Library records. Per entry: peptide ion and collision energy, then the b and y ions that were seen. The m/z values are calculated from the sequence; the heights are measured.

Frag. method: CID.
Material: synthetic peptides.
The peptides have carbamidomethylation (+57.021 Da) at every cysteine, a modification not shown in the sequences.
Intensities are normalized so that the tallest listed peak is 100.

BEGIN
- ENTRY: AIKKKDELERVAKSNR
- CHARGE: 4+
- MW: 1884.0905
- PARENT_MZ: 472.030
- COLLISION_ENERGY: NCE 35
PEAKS
157.1153|7 (b3++)
185.1284|2 (b2+)
277.5034|1 (y7+++)
285.2103|3 (b5++)
342.7238|5 (b6++)
358.2122|3 (y9+++)
376.1939|3 (y3+)
401.2264|4 (y10+++)
404.5751|1 (b10+++)
407.2451|3 (b7++)
415.7514|4 (y7++)
439.5688|2 (y11+++)
461.2769|2 (b12+++)
463.7871|2 (b8++)
480.2727|3 (y8++)
482.2671|3 (y12+++)
504.2889|3 (y4+)
524.9654|21 (y13+++)
528.3084|1 (b9++)
536.8147|11 (y9++)
567.6637|100 (y14+++)
571.0002|2 (b15+++)
601.3360|23 (y10++)
605.3584|7 (y15+++)
606.3589|2 (b10++)
658.8495|9 (y11++)
674.3944|1 (y6+)
684.4403|1 (b6+)
691.4117|1 (b12++)
722.8970|12 (y12++)
755.4592|1 (b13++)
786.9445|9 (y13++)
END

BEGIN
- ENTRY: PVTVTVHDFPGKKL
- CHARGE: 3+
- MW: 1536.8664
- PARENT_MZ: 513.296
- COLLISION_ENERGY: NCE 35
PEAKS
197.1284|6 (b2+)
260.1969|4 (y2+)
298.1761|3 (b3+)
345.2209|5 (y6++)
367.7134|3 (b7++)
397.2445|3 (b4+)
402.7343|3 (y7++)
425.2269|19 (b8++)
445.3133|8 (y4+)
471.2638|9 (y8++)
498.2922|14 (b5+)
520.7980|1 (y9++)
542.3661|9 (y5+)
547.2875|4 (b10++)
571.3218|12 (y10++)
575.7982|1 (b11++)
597.3607|3 (b6+)
620.8561|5 (y11++)
639.8457|8 (b12++)
671.3799|100 (y12++)
689.4344|9 (y6+)
703.8932|18 (b13++)
720.9141|18 (y13++)
734.4196|1 (b7+)
804.4614|5 (y7+)
941.5203|3 (y8+)
996.5149|1 (b9+)
END

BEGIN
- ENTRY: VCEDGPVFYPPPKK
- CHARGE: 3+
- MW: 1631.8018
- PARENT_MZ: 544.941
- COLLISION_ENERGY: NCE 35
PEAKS
260.1064|12 (b2+)
275.2078|2 (y2+)
283.6867|12 (y5++)
365.2183|11 (y6++)
372.2605|2 (y3+)
389.1489|2 (b3+)
438.7525|5 (y7++)
469.3133|11 (y4+)
488.2867|1 (y8++)
504.1759|4 (b4+)
536.8131|5 (y9++)
561.1973|4 (b5+)
565.3239|15 (y10++)
566.3661|68 (y5+)
622.8373|17 (y11++)
658.2501|3 (b6+)
687.3586|100 (y12++)
729.4294|13 (y6+)
757.3185|19 (b7+)
767.3740|43 (y13++)
876.4978|7 (y7+)
904.3869|25 (b8+)
1067.4503|4 (b9+)
END

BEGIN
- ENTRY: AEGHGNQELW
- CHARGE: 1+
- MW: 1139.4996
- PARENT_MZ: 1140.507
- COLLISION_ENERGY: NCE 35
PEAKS
395.1674|4 (b4+)
452.1888|2 (b5+)
566.2318|8 (b6+)
694.2903|14 (b7+)
746.3468|2 (y6+)
823.3329|28 (b8+)
883.4057|11 (y7+)
936.4170|100 (b9+)
940.4272|33 (y8+)
1069.4697|2 (y9+)
END

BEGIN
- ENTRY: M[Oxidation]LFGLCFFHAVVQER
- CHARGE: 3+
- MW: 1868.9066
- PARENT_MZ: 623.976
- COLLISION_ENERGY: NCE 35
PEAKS
261.1267|6 (b2+)
408.1952|10 (b3+)
419.7301|2 (y7++)
493.2643|3 (y8++)
531.2885|3 (y4+)
566.7985|4 (y9++)
578.3007|4 (b5+)
585.2672|2 (b9++)
630.3569|2 (y5+)
646.8138|10 (y10++)
701.3940|3 (y6+)
703.3559|4 (y11++)
731.8666|52 (y12++)
805.4008|100 (y13++)
838.4530|1 (y7+)
861.9429|4 (y14++)
END